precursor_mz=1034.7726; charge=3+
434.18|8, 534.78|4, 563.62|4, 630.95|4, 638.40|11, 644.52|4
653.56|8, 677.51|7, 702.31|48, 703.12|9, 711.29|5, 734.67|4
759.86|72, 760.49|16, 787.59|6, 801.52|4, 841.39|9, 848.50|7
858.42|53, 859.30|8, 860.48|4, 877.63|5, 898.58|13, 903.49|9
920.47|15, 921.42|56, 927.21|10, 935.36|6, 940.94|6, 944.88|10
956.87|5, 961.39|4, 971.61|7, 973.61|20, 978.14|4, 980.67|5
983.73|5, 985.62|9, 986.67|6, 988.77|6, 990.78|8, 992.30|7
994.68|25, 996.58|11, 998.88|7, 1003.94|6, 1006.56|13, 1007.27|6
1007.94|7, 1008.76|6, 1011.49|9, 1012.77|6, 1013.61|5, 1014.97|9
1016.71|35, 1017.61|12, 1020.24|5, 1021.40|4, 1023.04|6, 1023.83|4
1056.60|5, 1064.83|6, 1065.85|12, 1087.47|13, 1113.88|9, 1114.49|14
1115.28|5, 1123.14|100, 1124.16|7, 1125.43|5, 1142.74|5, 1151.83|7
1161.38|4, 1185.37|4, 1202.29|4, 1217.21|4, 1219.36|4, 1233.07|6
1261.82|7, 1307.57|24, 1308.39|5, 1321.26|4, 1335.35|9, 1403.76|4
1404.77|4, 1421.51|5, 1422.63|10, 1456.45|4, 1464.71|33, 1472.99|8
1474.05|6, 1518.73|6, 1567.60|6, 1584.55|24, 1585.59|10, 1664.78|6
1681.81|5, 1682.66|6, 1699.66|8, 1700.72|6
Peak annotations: y4 = 434.18 | y6 = 638.40 | y7 = 801.52 | y8 = 858.42 | y9 = 973.61 | y10 = 1087.47 | y12 = 1307.57 | y13(2+) = 711.29 | y14 = 1584.55 | y15 = 1699.66 | b4 = 677.51 | b7 = 848.50 | b8 = 1011.49 | b9(2+) = 534.78 | b12 = 1403.76 | b13 = 1518.73 | b13(2+) = 759.86 | b14 = 1681.81 | b15(2+) = 898.58 | b16(2+) = 927.21 | b18(2+) = 1065.85 | b19(2+) = 1123.14 | b21(2+) = 1233.07 | b23(2+) = 1335.35 | b26(2+) = 1464.71 | y14-NH3 = 1567.60 | y15-NH3 = 1682.66 | b14-NH3 = 1664.78 | b12(2+) or y13-H2O(2+) = 702.31 | y8 M+1 = 859.30 | y12 M+1 = 1308.39 | b12 M+1 = 1404.77 | y14 M+1 = 1585.59 | y15 M+1 = 1700.72
Interpretation: [TMT6plex]-RGAYGGGYGGYDDYNGYNDGYGFGSDR 99%
Chemical formula: C133[13C]4H181N36[15N]O47; Share of listed intensity explained: 51%; Backbone bonds with an ion: 16 of 26; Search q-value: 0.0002; Protein: Heterogeneous nuclear ribonucleoprotein H (HNRNPH1, P31943); Neutral mass: 3101.296 Da; Residues the ladder does not order: R1-Y4, G10-D12, G22-F23, G24-D26

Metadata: Organism of origin: Homo sapiens. The digestion used trypsin. MS2 spectra: CID, acquired on Orbitrap Fusion Lumos. Fragment tolerance: 0.5 m/z.